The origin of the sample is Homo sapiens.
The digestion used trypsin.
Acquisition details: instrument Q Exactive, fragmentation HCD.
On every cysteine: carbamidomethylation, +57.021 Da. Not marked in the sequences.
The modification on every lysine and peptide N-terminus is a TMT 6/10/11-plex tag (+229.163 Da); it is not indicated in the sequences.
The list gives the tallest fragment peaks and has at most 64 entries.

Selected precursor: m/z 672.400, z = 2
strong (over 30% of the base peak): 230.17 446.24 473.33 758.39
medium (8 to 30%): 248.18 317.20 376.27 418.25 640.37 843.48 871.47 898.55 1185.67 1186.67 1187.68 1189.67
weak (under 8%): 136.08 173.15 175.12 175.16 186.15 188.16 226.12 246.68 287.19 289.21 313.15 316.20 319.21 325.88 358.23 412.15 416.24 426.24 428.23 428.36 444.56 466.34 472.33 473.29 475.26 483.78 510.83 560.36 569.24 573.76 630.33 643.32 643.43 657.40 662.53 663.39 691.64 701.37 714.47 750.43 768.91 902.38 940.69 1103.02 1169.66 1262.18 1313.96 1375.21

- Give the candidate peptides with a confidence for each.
  SEPSAGIPK - near certain, 99%

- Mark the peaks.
  cleaved tag 230.17, a1 289.21, internal PSAG 313.15, b1 317.20, y1 376.27, a2 418.25, internal PSAGI 426.24, b2-H2O 428.23, b2 446.24, y2 473.33, b4 630.33, y4 643.43, p-H2O^2+ 663.39, b5 701.37, y5 714.47, b6 758.39, a7 843.48, b7 871.47, y7 898.55

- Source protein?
  Protein PRRC2C (PRRC2C, Q9Y520), residues 940 to 948.